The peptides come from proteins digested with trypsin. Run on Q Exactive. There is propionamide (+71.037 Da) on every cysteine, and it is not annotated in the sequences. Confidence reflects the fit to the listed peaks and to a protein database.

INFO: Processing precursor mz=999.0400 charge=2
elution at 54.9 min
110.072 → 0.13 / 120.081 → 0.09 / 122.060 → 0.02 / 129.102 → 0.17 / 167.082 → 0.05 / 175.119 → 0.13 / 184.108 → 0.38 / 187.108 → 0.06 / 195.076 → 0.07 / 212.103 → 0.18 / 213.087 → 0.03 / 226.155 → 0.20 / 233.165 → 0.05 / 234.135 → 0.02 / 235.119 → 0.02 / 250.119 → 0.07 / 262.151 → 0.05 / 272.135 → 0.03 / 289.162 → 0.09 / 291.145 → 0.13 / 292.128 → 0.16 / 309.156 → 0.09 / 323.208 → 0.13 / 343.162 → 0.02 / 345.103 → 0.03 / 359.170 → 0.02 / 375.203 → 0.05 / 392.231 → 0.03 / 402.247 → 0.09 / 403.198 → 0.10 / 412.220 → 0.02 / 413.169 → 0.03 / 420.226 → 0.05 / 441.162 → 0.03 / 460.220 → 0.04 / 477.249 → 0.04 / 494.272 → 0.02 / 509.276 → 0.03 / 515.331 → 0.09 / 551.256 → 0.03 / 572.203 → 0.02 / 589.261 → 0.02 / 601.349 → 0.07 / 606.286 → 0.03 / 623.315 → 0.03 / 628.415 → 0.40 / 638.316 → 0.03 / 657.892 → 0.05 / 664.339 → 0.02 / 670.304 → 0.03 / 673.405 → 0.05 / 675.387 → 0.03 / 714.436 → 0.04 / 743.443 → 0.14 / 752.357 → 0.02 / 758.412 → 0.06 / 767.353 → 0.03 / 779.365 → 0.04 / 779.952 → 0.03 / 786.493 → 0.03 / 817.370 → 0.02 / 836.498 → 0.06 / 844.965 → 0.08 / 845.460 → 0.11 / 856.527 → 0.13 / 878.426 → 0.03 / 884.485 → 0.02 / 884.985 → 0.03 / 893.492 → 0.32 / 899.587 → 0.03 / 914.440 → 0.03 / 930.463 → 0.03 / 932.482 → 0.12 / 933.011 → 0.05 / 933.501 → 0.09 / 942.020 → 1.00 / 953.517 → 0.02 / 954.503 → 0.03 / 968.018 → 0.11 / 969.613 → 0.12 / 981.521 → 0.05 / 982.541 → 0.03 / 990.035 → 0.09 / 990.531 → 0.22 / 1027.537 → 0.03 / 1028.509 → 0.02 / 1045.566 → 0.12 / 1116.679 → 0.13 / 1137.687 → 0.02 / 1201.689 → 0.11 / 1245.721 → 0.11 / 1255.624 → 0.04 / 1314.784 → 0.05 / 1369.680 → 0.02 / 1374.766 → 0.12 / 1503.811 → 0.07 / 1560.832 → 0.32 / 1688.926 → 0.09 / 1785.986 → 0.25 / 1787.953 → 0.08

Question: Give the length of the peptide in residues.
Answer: Number of residues: 17.

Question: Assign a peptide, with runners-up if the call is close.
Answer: NPPKGEEEFLLDLLINR [confident]

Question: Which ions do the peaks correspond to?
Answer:
m/z 175.119: y1+
m/z 289.162: y2+
m/z 402.247: y3+
m/z 515.331: y4+
m/z 628.415: y5+
m/z 743.443: y6+
m/z 856.527: y7+
m/z 969.613: y8+
m/z 1116.679: y9+
m/z 1245.721: y10+
m/z 1374.766: y11+
m/z 1503.811: y12+
m/z 1560.832: y13+
m/z 1688.926: y14+
m/z 844.965: y14++
m/z 1785.986: y15+
m/z 893.492: y15++
m/z 942.020: y16++
m/z 212.103: b2+
m/z 309.156: b3+
m/z 494.272: b5+
m/z 623.315: b6+
m/z 752.357: b7+
m/z 272.135: y2-NH3+
m/z 884.485: y15-H2O++
m/z 884.985: y15-NH3++
m/z 933.011: y16-H2O++
m/z 933.501: y16-NH3++
m/z 195.076: b2-NH3+
m/z 291.145: b3-H2O+
m/z 292.128: b3-NH3+
m/z 420.226: b4-NH3+
m/z 477.249: b5-NH3+
m/z 606.286: b6-NH3+
m/z 184.108: a2+
m/z 990.035: p-H2O++
m/z 990.531: p-NH3++
m/z 226.155: int(PK)
m/z 323.208: int(PPK)
m/z 412.220: int(PKGE)
m/z 509.276: int(PPKGE)
m/z 638.316: int(PPKGEE)
m/z 670.304: int(PKGEEE)
m/z 120.081: F immonium
m/z 845.460: y14++ M+1